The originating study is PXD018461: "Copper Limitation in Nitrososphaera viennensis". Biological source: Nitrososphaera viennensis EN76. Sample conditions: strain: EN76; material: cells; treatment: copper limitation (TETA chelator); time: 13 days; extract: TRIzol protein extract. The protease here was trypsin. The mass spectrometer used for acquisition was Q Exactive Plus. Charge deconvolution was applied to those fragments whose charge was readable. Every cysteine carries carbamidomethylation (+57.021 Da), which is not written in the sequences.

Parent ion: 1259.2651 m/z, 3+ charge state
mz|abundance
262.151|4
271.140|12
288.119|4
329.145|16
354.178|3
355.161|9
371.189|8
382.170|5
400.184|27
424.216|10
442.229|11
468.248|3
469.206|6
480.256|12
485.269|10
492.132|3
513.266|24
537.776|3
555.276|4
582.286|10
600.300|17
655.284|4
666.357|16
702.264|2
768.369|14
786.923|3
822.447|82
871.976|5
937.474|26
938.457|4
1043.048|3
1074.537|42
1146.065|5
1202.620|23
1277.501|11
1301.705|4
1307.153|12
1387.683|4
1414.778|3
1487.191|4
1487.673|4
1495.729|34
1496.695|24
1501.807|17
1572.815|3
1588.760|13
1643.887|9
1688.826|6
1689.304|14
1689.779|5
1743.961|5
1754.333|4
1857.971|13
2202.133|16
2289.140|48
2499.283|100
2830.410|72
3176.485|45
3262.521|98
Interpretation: AAGAELSWCGCNPLSTQDDVAASLVKHDGVSVFASR (high, 99%)
Modified residues: only the fixed ones | Chemical formula: C160H251N47O55S2 | Calculated monoisotopic mass: 3774.7730 Da | Observed mass: 3774.773 Da
What each peak is: 262.151 y2 | 271.140 b4 | 329.145 internal AGAE | 371.189 internal GAEL | 382.170 b5-H2O | 400.184 b5 | 480.256 y4 | 485.269 a6 | 492.132 internal CGCN | 513.266 b6 | 537.776 y10^2 | 582.286 b7-H2O | 600.300 b7 | 666.357 y6 | 768.369 b8-H2O | 786.923 y15^2 | 822.447 y8 | 871.976 y17^2 | 937.474 y9 | 1074.537 y10 | 1202.620 y11 | 1277.501 b12 | 1301.705 y12 | 1307.153 y25^2 | 1414.778 y13 | 1487.191 y28-NH3^2 | 1495.729 y28^2 | 1501.807 y14 | 1588.760 y29^2 | 1643.887 y16 | 1688.826 y31^2 | 1857.971 y18 | 2202.133 y21 | 2289.140 y22 | 2499.283 y24 | 2830.410 y27 | 3176.485 y29